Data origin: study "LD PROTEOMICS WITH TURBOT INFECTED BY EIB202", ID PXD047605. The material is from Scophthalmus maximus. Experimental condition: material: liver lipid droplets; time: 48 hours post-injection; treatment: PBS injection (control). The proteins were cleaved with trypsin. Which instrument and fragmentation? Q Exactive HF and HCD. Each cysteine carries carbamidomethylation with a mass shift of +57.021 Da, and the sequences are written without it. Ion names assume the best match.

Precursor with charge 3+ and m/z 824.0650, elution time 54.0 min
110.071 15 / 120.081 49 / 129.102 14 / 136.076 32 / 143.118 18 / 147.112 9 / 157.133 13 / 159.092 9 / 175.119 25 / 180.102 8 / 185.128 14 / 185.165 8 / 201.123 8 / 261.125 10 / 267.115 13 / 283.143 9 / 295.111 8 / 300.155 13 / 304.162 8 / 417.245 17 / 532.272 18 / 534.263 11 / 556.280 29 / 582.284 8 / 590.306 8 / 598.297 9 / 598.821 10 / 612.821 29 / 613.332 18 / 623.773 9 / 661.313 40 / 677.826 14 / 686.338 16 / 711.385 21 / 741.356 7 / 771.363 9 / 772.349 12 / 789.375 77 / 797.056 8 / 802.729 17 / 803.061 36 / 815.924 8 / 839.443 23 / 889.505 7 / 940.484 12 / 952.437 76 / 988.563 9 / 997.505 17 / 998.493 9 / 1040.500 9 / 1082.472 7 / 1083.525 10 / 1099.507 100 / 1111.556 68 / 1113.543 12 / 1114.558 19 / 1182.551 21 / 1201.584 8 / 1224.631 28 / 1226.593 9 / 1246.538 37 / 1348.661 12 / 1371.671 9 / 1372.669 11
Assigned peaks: 110.071 imm H | 120.081 imm F | 136.076 imm Y | 157.133 a2 | 175.119 y1 | 185.128 b2 | 261.125 internal IM(ox) | 267.115 internal M(ox)F-CO | 295.111 internal M(ox)F | 304.162 y2 | 417.245 y3 | 532.272 y4 | 556.280 b10^2 | 598.297 b5 | 612.821 b11^2 | 623.773 y9^2 | 661.313 y5 | 677.826 b12-NH3^2 | 686.338 b12^2 | 711.385 b6 | 771.363 y6-H2O | 772.349 y6-NH3 | 789.375 y6 | 802.729 parent-CH4SO^3 | 803.061 parent-CH4SO^3 isotope | 839.443 b7 | 940.484 b8 | 952.437 y7 | 997.505 b9 | 1082.472 y8-NH3 | 1099.507 y8 | 1111.556 b10 | 1224.631 b11 | 1246.538 y9 | 1371.671 b12 | 1372.669 b12 isotope
Candidate peptides:
#1 LAFEHLQTGNIM(ox)FYQEDLER	99%
Calculated mass: 2469.1635 Da
Share of listed intensity explained: 76%